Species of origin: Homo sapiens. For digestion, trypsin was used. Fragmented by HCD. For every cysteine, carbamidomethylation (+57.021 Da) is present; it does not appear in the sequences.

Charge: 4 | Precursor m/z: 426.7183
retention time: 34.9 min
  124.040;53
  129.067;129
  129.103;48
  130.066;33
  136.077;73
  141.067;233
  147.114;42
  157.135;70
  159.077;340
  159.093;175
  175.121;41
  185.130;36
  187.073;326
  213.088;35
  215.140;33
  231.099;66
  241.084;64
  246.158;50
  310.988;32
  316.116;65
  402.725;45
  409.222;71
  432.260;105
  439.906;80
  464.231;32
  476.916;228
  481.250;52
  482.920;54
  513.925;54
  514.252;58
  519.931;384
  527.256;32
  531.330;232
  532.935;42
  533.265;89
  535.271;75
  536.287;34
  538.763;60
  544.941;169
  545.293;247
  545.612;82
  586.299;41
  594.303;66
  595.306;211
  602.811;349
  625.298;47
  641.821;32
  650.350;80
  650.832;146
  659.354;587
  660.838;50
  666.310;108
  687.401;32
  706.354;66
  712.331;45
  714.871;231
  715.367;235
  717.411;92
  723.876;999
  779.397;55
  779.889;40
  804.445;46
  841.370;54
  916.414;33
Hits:
1. AGEELDRESWVREK | very strong
Mods: none
Theoretical neutral mass: 1702.8275 Da
Protein's organism: Homo sapiens
Observed mass: 1702.844 Da
Order not fixed by the main ion series: R7-E8, R12-E13
Assigned peaks: y1 = 147.114; y3 = 432.260; y4 = 531.330; y5 = 717.411; y6 = 804.445; y6++ = 402.725; y8++ = 545.293; y9++ = 602.811; y10++ = 659.354; y10+++ = 439.906; y11++ = 723.876; y11+++ = 482.920; y13+++ = 544.941; b2 = 129.067; y1-H2O = 129.103; y8-H2O++ = 536.287; y9-NH3++ = 594.303; y10-H2O++ = 650.350; y11-H2O++ = 714.871; y11-NH3++ = 715.367; y12-H2O++ = 779.397; y12-NH3++ = 779.889; int. GE-CO = 159.077; int. GE = 187.073; int. GEE = 316.116; immonium W = 159.093